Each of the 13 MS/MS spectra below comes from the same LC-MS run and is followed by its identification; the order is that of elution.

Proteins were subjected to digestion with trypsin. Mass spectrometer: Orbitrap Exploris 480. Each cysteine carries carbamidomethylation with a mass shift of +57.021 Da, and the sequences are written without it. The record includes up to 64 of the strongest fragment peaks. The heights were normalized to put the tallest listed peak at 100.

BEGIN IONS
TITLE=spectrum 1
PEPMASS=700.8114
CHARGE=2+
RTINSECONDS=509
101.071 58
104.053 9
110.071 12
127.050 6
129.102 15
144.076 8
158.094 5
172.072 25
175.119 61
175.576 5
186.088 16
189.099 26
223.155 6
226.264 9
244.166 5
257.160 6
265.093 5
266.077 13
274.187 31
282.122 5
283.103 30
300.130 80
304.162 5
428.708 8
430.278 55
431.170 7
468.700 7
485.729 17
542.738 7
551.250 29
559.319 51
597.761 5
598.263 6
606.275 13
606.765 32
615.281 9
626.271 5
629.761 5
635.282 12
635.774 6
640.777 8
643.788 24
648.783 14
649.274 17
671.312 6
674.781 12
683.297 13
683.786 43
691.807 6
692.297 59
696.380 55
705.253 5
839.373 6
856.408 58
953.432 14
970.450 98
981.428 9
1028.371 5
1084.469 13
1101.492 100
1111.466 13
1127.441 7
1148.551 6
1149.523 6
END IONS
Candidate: NGQMNCHEGVVR (high, 99%)
Modifications: only the fixed ones | Monoisotopic mass: 1399.6085 Da | Intensity explained: 79% | Bond coverage: 11 of 11 | Residues the ladder does not order: none
Fragment annotation:
imm Q: 101.071
imm M: 104.053
imm H: 110.071
a2: 144.076
y1-NH3: 158.094
b2: 172.072
y1: 175.119
int GQ: 186.088
y2-NH3: 257.160
y2: 274.187
b3-H2O: 282.122
b3-NH3: 283.103
b3: 300.130
y7^2+: 428.708
y4: 430.278
b4: 431.170
y8^2+: 485.729
y9-NH3^2+: 542.738
y9^2+: 551.250
y5: 559.319
y10-H2O^2+: 606.275
y10-NH3^2+: 606.765
y10^2+: 615.281
y11-NH3^2+: 635.282
y11^2+: 643.788
precursor-H2O^2+: 691.807
precursor-NH3^2+: 692.297
y6: 696.380
y7-NH3: 839.373
y7: 856.408
y8-NH3: 953.432
y8: 970.450
b9: 1028.371
y9-NH3: 1084.469
y9: 1101.492
b10: 1127.441

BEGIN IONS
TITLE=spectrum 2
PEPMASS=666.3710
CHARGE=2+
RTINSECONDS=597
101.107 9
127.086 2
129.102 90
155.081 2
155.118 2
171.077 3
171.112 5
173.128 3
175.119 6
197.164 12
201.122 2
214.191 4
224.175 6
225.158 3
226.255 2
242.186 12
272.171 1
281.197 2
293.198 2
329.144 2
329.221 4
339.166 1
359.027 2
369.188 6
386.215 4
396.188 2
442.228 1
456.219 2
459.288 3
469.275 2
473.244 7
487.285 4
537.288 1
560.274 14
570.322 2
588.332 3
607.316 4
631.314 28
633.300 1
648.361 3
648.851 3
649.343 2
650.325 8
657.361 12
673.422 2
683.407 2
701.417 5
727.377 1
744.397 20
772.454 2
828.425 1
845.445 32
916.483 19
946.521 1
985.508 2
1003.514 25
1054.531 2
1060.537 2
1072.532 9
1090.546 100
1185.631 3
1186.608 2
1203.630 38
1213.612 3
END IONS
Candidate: KLSSATLASSPNR (fairly high, 90%)
Modifications: none | Monoisotopic mass: 1330.7205 Da | Intensity explained: 70% | Bond coverage: 11 of 12 | Residues the ladder does not order: P11-N12
Fragment annotation:
a1: 101.107
int LS-CO: 173.128
y1: 175.119
int LS: 201.122
a2: 214.191
b2-H2O: 224.175
b2-NH3: 225.158
b2: 242.186
b3: 329.221
y3-NH3: 369.188
y3: 386.215
y4-NH3: 456.219
b5-H2O: 469.275
y4: 473.244
b5: 487.285
y5: 560.274
b6-H2O: 570.322
b6: 588.332
y6: 631.314
precursor-H2O^2+: 657.361
a7: 673.422
b7-H2O: 683.407
b7: 701.417
y7-NH3: 727.377
y7: 744.397
b8: 772.454
y8-NH3: 828.425
y8: 845.445
y9: 916.483
b10: 946.521
y10-H2O: 985.508
y10: 1003.514
y11-H2O: 1072.532
y11: 1090.546
y12-NH3: 1186.608
y12: 1203.630

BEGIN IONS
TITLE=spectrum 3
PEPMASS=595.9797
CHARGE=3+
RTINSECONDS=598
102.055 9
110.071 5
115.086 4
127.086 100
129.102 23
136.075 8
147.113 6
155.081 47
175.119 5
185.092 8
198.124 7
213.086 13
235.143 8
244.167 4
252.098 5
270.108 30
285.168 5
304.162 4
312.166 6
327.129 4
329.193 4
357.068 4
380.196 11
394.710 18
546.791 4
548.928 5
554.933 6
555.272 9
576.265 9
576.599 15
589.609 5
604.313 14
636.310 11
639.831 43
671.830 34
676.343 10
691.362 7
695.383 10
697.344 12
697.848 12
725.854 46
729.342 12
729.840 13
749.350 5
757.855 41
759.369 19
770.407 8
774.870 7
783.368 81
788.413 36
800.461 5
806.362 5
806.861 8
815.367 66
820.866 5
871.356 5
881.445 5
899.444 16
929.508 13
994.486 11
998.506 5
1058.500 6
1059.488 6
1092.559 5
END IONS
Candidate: SKGPATVEEVPSEAKEK (fairly high, 90%)
Modifications: none | Monoisotopic mass: 1784.9156 Da | Intensity explained: 14% | Bond coverage: 5 of 16 | Residues the ladder does not order: S1-E8, S12-E16
Fragment annotation:
imm E: 102.055
y1-H2O: 129.102
y1: 147.113
b2-H2O: 198.124
y7^2+: 394.710
y6: 691.362
b8: 770.407
y7: 788.413
b9: 899.444
b10: 998.506

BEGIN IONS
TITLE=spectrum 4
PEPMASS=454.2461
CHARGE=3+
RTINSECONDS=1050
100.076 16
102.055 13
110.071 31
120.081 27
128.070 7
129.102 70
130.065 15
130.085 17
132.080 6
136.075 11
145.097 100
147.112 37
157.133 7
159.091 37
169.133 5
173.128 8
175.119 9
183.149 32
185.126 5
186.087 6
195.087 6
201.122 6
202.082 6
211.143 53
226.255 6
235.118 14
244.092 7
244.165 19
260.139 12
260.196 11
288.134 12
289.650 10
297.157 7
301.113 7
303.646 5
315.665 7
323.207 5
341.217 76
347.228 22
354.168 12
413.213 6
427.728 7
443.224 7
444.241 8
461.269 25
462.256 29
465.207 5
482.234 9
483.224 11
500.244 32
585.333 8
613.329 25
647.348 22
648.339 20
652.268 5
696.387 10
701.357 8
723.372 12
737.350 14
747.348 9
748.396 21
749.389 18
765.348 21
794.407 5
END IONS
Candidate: KANEGLTWNSLK (high, 99%)
Modifications: none | Monoisotopic mass: 1359.7147 Da | Intensity explained: 35% | Bond coverage: 8 of 11 | Residues the ladder does not order: K1-E4
Fragment annotation:
imm E: 102.055
y1-H2O: 129.102
y1-NH3: 130.085
y1: 147.112
imm W: 159.091
y2: 260.196
b3-NH3: 297.157
int NEG: 301.113
y5-NH3^2+: 315.665
y3: 347.228
b4: 443.224
y4-NH3: 444.241
y4: 461.269
b5-H2O: 482.234
b5: 500.244
a6: 585.333
b6: 613.329
y5: 647.348
y6: 748.396

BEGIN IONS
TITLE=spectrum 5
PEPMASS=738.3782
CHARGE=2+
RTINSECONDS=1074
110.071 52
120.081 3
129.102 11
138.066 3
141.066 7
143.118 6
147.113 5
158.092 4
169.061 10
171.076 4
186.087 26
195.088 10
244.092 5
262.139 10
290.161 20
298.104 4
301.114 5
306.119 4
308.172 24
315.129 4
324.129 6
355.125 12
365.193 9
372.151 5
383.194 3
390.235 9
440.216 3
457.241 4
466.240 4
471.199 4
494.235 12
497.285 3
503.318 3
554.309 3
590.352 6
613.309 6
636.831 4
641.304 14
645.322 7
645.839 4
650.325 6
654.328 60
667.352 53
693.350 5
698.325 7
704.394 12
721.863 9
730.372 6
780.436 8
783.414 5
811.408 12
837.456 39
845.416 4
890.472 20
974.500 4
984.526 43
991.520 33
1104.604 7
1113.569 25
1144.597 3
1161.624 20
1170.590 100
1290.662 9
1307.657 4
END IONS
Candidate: ANEGLTWNSLKDK (high, 99%)
Modifications: none | Monoisotopic mass: 1474.7416 Da | Intensity explained: 28% | Bond coverage: 11 of 12 | Residues the ladder does not order: A1-N2
Fragment annotation:
y1-H2O: 129.102
y1: 147.113
a2: 158.092
b2-NH3: 169.061
b2: 186.087
y2: 262.139
b3-NH3: 298.104
int NEG: 301.114
b3: 315.129
b4-NH3: 355.125
b4: 372.151
y3: 390.235
y4: 503.318
y5: 590.352
y11-H2O^2+: 636.831
y11^2+: 645.839
y6: 704.394
y7: 890.472
y8-NH3: 974.500
y8: 991.520
y9: 1104.604
y10-NH3: 1144.597
y10: 1161.624
y11: 1290.662

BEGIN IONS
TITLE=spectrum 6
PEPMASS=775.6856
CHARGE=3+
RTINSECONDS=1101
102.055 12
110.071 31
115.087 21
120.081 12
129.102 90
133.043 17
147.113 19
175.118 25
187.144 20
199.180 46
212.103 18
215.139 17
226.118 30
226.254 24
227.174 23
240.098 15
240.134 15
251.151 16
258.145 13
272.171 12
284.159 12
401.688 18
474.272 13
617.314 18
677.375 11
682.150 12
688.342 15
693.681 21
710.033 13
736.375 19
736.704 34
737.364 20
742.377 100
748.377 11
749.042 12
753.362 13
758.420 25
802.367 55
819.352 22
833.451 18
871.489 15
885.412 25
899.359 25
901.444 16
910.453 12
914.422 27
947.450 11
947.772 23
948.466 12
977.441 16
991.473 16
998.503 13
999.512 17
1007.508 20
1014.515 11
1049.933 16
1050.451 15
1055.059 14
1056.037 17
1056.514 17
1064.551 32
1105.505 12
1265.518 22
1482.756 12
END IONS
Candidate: LLSTLCSADVCQCAEGKCPR (fairly high, 90%)
Modifications: only the fixed ones | Monoisotopic mass: 2324.0381 Da | Intensity explained: 20% | Bond coverage: 9 of 19 | Residues the ladder does not order: S3-L5, S7-V10, C13-E15, G16-C18
Fragment annotation:
imm E: 102.055
imm C(cam): 133.043
y1: 175.118
a2: 199.180
b2: 227.174
y2: 272.171
y5: 617.314
y14^2+: 819.352
y15^2+: 899.359
y8: 977.441
y18^2+: 1049.933
y9: 1105.505
y10: 1265.518

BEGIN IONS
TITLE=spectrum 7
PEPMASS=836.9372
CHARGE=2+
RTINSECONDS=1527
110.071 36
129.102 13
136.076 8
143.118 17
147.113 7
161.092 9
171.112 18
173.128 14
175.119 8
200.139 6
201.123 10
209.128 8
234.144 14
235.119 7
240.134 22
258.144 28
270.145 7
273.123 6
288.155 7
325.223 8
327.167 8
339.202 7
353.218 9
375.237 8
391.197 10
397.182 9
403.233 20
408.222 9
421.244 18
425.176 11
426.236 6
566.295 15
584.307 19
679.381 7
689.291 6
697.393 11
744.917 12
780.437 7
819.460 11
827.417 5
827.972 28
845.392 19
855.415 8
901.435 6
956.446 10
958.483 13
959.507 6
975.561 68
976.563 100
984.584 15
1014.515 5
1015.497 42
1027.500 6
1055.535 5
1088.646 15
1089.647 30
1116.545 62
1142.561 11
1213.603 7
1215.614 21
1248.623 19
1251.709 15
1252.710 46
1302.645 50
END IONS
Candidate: GLSISVTGIRPCAAEAA (high, 99%)
Modifications: only the fixed ones | Monoisotopic mass: 1671.8614 Da | Intensity explained: 33% | Bond coverage: 10 of 16 | Residues the ladder does not order: G1-L2, P11-E15
Fragment annotation:
a2: 143.118
y2: 161.092
b2: 171.112
b3-H2O: 240.134
b3: 258.144
int SIS-H2O: 270.145
int SIS: 288.155
b4-H2O: 353.218
y7: 689.291
b8-H2O: 697.393
y8: 845.392
y9: 958.483
b10: 984.584
y10: 1015.497
y11: 1116.545
y12: 1215.614
y13: 1302.645

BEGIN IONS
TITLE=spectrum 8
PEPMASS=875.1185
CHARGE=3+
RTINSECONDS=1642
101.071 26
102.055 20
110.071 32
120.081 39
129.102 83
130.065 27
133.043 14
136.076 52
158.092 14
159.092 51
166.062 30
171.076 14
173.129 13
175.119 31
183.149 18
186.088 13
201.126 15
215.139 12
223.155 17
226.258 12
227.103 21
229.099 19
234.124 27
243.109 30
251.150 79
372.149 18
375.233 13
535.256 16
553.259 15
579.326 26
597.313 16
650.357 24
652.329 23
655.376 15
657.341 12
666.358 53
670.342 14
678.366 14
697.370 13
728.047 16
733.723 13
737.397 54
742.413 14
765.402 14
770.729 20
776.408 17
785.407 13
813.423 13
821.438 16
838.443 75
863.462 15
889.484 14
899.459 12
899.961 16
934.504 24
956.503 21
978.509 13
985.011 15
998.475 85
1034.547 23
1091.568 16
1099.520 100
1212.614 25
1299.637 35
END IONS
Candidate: ESGPSLVKPSQTLSLTCTASGFSLR (fairly high, 90%)
Modifications: only the fixed ones | Monoisotopic mass: 2622.3323 Da | Intensity explained: 42% | Bond coverage: 11 of 24 | Residues the ladder does not order: E1-V7, K8-L13, G21-F22, S23-L24
Fragment annotation:
imm Q: 101.071
a1: 102.055
imm F: 120.081
imm C(cam): 133.043
y1-NH3: 158.092
y1: 175.119
y3: 375.233
b6-H2O: 553.259
y5: 579.326
b12-H2O^2+: 597.313
b7-H2O: 652.329
y6: 666.358
b7: 670.342
b14-H2O^2+: 697.370
y7: 737.397
y8: 838.443
y9: 998.475
y10: 1099.520
y11: 1212.614
y12: 1299.637

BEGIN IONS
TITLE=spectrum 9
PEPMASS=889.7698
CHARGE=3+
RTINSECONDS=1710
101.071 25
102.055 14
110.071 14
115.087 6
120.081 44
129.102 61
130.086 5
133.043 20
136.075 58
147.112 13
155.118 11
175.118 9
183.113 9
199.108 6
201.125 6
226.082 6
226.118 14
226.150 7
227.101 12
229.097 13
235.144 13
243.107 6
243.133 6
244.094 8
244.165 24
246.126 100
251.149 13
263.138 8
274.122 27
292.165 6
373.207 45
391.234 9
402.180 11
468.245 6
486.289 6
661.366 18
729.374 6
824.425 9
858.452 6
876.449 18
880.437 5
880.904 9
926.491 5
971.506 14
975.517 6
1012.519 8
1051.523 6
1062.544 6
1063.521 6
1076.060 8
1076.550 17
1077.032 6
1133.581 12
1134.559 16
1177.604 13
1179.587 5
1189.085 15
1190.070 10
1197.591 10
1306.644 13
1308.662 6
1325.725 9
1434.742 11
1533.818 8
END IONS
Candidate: CLQDGAGDVAFVKETTVFENLPEK (high, 99%)
Modifications: only the fixed ones | Monoisotopic mass: 2666.2898 Da | Intensity explained: 58% | Bond coverage: 14 of 23 | Residues the ladder does not order: C1-L2, G5-F11, E19-N20, P22-E23
Fragment annotation:
imm Q: 101.071
imm E: 102.055
imm F: 120.081
y1-H2O: 129.102
y1-NH3: 130.086
a1: 133.043
y1: 147.112
int PE-CO: 199.108
int PE: 227.101
int QD: 244.094
a2: 246.126
b2: 274.122
y3: 373.207
b3: 402.180
y4: 486.289
y6: 729.374
y7-H2O: 858.452
y7: 876.449
y8: 975.517
y20^2+: 1076.060
y9: 1076.550
y21^2+: 1133.581
y10: 1177.604
y22-NH3^2+: 1189.085
y22^2+: 1197.591
y11: 1306.644
y12: 1434.742
y13: 1533.818

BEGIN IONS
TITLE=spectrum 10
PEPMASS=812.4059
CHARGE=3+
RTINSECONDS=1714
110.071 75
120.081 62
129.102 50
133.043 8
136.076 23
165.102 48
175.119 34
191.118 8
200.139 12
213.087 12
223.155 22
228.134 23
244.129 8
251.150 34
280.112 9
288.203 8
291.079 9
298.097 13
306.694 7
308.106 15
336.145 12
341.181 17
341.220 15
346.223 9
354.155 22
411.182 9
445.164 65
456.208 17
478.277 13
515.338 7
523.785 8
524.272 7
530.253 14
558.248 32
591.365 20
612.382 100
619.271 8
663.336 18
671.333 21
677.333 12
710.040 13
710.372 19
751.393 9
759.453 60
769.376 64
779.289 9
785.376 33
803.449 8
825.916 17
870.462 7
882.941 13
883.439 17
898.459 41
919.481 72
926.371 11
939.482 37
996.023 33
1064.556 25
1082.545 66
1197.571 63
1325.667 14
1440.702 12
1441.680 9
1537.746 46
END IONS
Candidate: FCHLLNLPDKDYCFPNILR (high, 99%)
Modifications: only the fixed ones | Monoisotopic mass: 2434.1926 Da | Intensity explained: 85% | Bond coverage: 15 of 18 | Residues the ladder does not order: F1-C2, P15-I17
Fragment annotation:
imm H: 110.071
imm F: 120.081
imm C(cam): 133.043
imm Y: 136.076
y1: 175.119
int LN-CO: 200.139
int PD: 213.087
int HL-CO: 223.155
int LN: 228.134
int DK: 244.129
int HL: 251.150
a2: 280.112
y2: 288.203
int CH: 298.097
y5^2+: 306.694
b2: 308.106
int PDK: 341.181
int LLN: 341.220
int CHL: 411.182
b3: 445.164
int PDKD: 456.208
int HLLN: 478.277
a4: 530.253
b4: 558.248
y5: 612.382
int PDKDY: 619.271
y10^2+: 663.336
b5: 671.333
b11^2+: 677.333
y17^3+: 710.040
y17^3+ iso1: 710.372
y6: 759.453
y12^2+: 769.376
b6: 785.376
y13^2+: 825.916
a7: 870.462
y14^2+: 882.941
y14^2+ iso1: 883.439
b7: 898.459
y7: 919.481
y15^2+: 939.482
y16^2+: 996.023
y17^2+: 1064.556
y8: 1082.545
y9: 1197.571
y10: 1325.667
y11: 1440.702
y12: 1537.746

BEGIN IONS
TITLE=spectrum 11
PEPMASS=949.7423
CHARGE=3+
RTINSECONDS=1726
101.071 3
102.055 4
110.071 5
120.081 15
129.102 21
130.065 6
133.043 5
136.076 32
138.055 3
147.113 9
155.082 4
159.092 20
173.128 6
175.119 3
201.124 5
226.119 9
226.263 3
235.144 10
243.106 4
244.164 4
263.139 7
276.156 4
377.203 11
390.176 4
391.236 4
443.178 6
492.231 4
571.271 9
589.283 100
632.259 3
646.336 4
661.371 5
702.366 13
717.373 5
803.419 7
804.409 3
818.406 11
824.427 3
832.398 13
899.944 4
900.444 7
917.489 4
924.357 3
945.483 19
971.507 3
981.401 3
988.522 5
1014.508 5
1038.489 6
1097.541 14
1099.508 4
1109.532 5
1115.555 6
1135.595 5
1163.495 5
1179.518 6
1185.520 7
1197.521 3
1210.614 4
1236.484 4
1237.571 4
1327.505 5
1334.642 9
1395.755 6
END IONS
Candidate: TRDGSDYEGWCWPGAAGYPDFTNPK (fairly high, 90%)
Modifications: only the fixed ones | Monoisotopic mass: 2846.2031 Da | Intensity explained: 32% | Bond coverage: 11 of 24 | Residues the ladder does not order: T1-D6, Y7-E8, W10-C11, G14-A15, G17-Y18, P19-N23
Fragment annotation:
imm E: 102.055
imm F: 120.081
y1-H2O: 129.102
imm C(cam): 133.043
imm Y: 136.076
y1: 147.113
imm W: 159.092
int PGA: 226.119
y2: 244.164
b6: 632.259
y7: 818.406
b8: 924.357
b9: 981.401
y9: 1038.489
y10: 1109.532
b22-H2O^2+: 1236.484
y12: 1237.571
b11: 1327.505
y13: 1334.642

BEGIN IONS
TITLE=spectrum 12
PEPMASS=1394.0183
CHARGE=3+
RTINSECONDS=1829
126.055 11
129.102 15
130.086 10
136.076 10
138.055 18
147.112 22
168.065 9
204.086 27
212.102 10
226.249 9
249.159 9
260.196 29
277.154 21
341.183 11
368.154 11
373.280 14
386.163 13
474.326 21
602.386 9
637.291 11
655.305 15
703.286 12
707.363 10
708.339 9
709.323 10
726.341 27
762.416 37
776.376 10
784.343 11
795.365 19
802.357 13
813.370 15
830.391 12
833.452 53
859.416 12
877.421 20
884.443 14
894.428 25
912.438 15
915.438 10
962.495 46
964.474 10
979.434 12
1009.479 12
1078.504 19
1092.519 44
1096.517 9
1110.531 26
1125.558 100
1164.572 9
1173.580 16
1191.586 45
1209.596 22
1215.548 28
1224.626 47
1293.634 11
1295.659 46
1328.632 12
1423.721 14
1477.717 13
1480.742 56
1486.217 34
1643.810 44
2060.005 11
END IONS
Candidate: IYISETSTNTVPNSSPTAASVSTDIYGQAVYEACQTILK (high, 99%)
Modifications: only the fixed ones | Monoisotopic mass: 4179.0206 Da | Intensity explained: 67% | Bond coverage: 21 of 38 | Residues the ladder does not order: I1-Y2, I3-T6, S7-N9, P12-S15, P16-V21, S22-I25
Fragment annotation:
y1-H2O: 129.102
y1-NH3: 130.086
imm Y: 136.076
y1: 147.112
int PN: 212.102
a2: 249.159
y2: 260.196
b2: 277.154
int PTAA: 341.183
y3: 373.280
int PNSS: 386.163
y4: 474.326
y5: 602.386
b6: 707.363
y6: 762.416
b7-H2O: 776.376
y7: 833.452
b8-H2O: 877.421
y8: 962.495
b9: 1009.479
b10-H2O: 1092.519
b10: 1110.531
y9: 1125.558
b11-H2O: 1191.586
b11: 1209.596
y10: 1224.626
y24^2+: 1293.634
y11: 1295.659
y25-NH3^2+: 1328.632
y12: 1423.721
y13: 1480.742
y28^2+: 1486.217
y14: 1643.810
y18: 2060.005

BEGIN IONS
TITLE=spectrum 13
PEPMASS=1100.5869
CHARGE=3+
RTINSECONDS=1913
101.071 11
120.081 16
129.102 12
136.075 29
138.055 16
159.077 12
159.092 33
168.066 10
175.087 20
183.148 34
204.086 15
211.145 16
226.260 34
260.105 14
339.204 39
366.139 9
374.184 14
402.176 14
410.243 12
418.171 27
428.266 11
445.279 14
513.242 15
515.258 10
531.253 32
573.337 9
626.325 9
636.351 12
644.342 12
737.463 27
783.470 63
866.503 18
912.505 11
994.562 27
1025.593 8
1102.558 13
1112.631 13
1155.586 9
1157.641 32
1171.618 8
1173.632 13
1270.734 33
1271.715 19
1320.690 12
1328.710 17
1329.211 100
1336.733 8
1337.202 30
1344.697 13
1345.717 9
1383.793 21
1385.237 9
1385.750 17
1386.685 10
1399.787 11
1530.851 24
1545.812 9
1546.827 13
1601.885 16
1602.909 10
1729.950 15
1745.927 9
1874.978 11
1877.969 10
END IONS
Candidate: SAGW(ox)IIPMGILRPYLSWTESLEPLQGAVAK (fairly high, 90%)
Modifications: oxidation on W4 | Monoisotopic mass: 3298.7424 Da | Intensity explained: 33% | Bond coverage: 10 of 29 | Residues the ladder does not order: S1-A2, G3-W4, P7-E19, P23-L24, G26-K30
Fragment annotation:
imm Q: 101.071
y1-H2O: 129.102
imm Y: 136.075
b2: 159.077
imm W: 159.092
int PLQ: 339.204
b4: 418.171
y5: 445.279
b5-H2O: 513.242
b5: 531.253
y6: 573.337
b6-H2O: 626.325
b6: 644.342
y8: 783.470
y9: 912.505
y10: 1025.593
y11: 1112.631
y24^2+: 1328.710
y25^2+: 1385.237
y17-NH3: 1874.978